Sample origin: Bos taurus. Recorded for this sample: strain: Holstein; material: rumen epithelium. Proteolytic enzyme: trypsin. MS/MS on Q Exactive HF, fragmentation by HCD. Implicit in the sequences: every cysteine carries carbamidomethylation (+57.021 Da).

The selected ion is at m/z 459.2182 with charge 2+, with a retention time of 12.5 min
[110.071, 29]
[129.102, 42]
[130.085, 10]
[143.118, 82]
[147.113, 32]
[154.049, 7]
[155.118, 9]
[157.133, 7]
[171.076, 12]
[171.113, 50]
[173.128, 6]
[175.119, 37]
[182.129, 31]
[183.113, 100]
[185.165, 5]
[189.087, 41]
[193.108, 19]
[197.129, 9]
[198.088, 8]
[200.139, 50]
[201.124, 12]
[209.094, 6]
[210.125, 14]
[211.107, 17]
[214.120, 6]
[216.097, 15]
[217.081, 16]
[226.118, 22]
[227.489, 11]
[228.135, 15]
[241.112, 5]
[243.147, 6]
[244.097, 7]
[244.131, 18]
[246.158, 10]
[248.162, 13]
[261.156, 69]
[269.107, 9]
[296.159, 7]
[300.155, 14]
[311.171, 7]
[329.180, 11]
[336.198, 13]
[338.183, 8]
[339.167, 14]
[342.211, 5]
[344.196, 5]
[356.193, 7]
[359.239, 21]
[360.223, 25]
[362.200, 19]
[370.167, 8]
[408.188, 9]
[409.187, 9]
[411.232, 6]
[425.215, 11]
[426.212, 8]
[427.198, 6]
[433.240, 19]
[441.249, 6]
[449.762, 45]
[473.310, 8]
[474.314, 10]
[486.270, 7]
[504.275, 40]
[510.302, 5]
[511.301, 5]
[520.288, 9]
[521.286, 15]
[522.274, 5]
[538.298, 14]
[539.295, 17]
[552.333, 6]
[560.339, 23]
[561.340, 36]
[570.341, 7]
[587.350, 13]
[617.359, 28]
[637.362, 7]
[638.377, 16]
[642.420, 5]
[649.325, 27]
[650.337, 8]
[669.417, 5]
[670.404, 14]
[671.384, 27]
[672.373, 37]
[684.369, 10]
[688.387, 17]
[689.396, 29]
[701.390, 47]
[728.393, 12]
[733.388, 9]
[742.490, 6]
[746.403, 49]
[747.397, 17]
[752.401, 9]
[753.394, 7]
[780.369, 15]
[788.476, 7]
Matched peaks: y1 +R (175.119), y4 +VPD (486.270), y5 +Y (649.325), y6 +M (780.369), b2 +HM (269.107), y3-NH3 (370.167), a2 (241.112), immonium H (110.071)
Sequence: HMYVPDR
Est. probability: 90%
Chemical formula: C40H60N12O11S
Precursor error: -0.7 ppm
Backbone bonds with an ion: 4 of 6
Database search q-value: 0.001
From protein: Pleckstrin homology domain containing A5 (PLEKHA5, A0A3Q1MKS3)
Residues: 508-514
Order taken from the database: V4-D6